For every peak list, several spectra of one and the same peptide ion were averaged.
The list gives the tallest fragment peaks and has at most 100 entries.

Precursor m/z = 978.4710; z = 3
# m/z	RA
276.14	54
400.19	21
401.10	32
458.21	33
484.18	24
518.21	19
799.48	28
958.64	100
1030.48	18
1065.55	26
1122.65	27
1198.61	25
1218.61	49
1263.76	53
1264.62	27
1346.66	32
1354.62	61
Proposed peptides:
* LEFQDGDLVVFSEVHGMTELN[Deamidated]DGKPR [70%]
* LEFQ[Deamidated]DGDLVVFSEVHGMTELNDGKPR [20%]
The doubt is over which residue is modified.
Assigned peaks (first sequence): y17++ 958.64, y23-H2O++ or b11 1263.76, y11 1218.61, y7++ 401.10, y20++ 1122.65, y3 400.19, b4 518.21, y9 1030.48

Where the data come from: Source organism: Zea mays. MS2 fragmentation method: HCD. The fragment scans are low resolution (about ±0.5 m/z).